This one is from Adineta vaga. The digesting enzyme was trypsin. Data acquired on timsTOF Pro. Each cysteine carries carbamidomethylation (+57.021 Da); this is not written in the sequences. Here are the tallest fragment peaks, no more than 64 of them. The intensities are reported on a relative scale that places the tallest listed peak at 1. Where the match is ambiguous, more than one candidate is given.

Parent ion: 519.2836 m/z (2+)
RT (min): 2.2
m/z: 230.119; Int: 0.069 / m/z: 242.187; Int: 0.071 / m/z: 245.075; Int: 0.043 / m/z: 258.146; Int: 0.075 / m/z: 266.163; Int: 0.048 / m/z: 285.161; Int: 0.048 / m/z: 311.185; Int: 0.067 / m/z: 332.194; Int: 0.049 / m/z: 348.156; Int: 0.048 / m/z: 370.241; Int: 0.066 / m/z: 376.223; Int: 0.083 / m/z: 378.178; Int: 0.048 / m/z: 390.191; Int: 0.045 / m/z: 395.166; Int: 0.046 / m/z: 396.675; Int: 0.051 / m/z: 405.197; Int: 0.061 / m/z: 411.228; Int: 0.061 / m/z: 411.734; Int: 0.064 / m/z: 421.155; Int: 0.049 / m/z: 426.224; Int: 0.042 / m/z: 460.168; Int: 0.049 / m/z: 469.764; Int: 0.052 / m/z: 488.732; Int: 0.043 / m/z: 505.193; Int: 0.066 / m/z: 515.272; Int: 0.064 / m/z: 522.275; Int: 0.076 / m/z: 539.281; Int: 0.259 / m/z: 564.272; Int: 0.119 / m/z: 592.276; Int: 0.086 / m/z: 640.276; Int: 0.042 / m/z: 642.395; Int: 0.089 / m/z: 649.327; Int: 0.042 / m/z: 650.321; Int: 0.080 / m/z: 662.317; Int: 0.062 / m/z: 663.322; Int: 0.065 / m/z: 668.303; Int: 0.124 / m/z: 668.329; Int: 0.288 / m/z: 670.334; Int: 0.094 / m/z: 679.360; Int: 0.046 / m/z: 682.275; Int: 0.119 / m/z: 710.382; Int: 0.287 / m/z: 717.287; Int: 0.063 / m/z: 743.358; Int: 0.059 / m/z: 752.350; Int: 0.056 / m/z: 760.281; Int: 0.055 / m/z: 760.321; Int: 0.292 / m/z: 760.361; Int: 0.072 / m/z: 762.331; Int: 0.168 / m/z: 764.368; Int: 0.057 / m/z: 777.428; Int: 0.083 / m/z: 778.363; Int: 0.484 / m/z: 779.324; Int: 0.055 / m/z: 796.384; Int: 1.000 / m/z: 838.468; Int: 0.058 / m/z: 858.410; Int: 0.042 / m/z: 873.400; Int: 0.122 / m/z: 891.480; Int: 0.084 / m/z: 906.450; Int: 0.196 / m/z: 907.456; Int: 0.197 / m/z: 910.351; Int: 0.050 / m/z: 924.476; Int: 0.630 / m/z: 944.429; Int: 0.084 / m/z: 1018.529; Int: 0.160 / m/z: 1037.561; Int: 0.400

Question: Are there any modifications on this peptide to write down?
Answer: No modification to report.

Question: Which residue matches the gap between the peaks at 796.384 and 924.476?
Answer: Gap: 128.092 | Match: lysine (K) | Residue mass: 128.095

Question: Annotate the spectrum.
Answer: 376.22 = y3 +TQK | 539.28 = y4 +Y | 668.33 = y5 +E | 796.38 = y6 +Q | 924.48 = y7 +K | 242.19 = b2 +LK | 370.24 = b3 +Q | 258.15 = y2-NH3 | 650.32 = y5-H2O | 778.36 = y6-H2O | 907.46 = y7-NH3 | 1037.56 = prec

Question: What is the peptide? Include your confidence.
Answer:
#1 LKQEYTQK (confident, 99%)